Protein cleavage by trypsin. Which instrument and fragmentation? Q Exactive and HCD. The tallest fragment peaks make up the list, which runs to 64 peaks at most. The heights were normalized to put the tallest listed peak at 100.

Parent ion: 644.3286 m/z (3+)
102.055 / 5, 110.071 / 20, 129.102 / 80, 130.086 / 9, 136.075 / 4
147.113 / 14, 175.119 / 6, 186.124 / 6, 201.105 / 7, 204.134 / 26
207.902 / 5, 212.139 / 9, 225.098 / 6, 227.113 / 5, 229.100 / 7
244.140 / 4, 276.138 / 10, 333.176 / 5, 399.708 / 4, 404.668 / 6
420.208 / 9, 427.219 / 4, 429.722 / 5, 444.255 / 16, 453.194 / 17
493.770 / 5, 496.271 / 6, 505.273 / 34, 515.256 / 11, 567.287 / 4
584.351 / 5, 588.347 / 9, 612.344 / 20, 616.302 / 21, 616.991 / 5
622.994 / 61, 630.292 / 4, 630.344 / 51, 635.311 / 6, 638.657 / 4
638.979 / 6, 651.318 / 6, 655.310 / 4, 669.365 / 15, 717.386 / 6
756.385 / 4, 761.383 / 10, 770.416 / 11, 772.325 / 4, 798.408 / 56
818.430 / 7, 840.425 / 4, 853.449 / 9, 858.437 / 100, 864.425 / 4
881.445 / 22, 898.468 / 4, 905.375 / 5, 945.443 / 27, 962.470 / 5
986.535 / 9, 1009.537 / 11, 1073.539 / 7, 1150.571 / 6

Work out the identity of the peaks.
{"y1 +K": 147.113, "y2 +G": 204.134, "y3 +E": 333.176, "y4 +S": 420.208, "y6 +PL": 630.344, "y7 +M": 761.383, "y8 +P": 858.437, "y8++": 429.722, "y9 +K": 986.535, "y9++": 493.770, "y10++ +M[Oxidation]": 567.287, "b2 +SR": 244.140, "b4 +LS": 444.255, "b6 +PA": 612.344, "b7 +G": 669.365, "b8 +E": 798.408, "b8++": 399.708, "b9 +M[Oxidation]": 945.443, "b10 +K": 1073.539, "b12++ +PM": 651.318, "b14++ +PL": 756.385, "b16++ +SE": 864.425, "y1-H2O": 129.102, "y1-NH3": 130.086, "y2-H2O": 186.124, "y8-H2O": 840.425, "b2-NH3": 227.113, "b9-CH4SO": 881.445, "b10-CH4SO": 1009.537, "a6": 584.351, "a8": 770.416, "precursor-CH4SO+++": 622.994, "precursor-NH3+++": 638.657, "internal PM-CO": 201.105, "internal PM": 229.100, "internal M[Oxidation]K": 276.138, "internal PLSE": 427.219, "internal PAGEM[Oxidation]K": 630.292, "internal PMPLSE": 655.310, "immonium E": 102.055}

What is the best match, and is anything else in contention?
1. SRLSPAGEM[Oxidation]KPMPLSEGK (99%)

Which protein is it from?
Bcl-2-like protein 13 (BCL2L13, Q9BXK5), residues 441 to 458.

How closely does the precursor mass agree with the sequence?
Theoretical m/z 644.3290; mass error -0.6 ppm.

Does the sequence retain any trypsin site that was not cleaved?
1: after R2.